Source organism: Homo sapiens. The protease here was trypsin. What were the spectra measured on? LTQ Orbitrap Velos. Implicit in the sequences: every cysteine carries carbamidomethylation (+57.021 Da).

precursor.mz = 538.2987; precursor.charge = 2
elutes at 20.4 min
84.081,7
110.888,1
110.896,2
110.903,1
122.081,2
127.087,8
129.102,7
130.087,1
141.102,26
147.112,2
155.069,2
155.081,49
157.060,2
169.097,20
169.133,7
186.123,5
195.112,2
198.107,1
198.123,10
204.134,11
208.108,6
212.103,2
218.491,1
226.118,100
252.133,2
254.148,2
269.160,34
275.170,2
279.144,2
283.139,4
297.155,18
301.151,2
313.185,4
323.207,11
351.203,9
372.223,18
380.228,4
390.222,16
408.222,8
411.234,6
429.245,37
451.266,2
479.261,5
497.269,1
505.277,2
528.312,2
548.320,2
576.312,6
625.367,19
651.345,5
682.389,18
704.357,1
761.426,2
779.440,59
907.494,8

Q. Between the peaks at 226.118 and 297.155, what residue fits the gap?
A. Delta = 71.037; match: alanine (A) (residue mass 71.037).

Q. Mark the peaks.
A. 84.081 Imm-K-17, 127.087 PG-28 internal, 129.102 y1-18, 130.087 y1-17, 141.102 a2, 147.112 y1, 155.081 PG internal, 169.097 b2, 186.123 y2-18, 198.123 a3, 204.134 y2, 208.108 b3-18, 226.118 b3, 252.133 PGP internal, 254.148 GPV internal, 269.160 a4, 275.170 y3, 279.144 b4-18, 283.139 GAPG internal, 297.155 b4, 313.185 y7^2+, 351.203 PGPV internal, 372.223 y4, 390.222 y9^2+, 408.222 PGPVG internal, 429.245 y5, 479.261 PVGPAG internal, 505.277 PGPVGP internal, 528.312 y6, 625.367 y7, 682.389 y8, 779.440 y9, 907.494 y11

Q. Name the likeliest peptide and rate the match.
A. APGAPGPVGPAGK
Conf.: high

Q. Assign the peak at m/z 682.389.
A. The ion observed at m/z 682.389 is y8. It represents the last 8 residues (GPVGPAGK), charge 1+.

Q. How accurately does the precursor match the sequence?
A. The calculated m/z comes out at 538.2984, for an error of +0.6 ppm.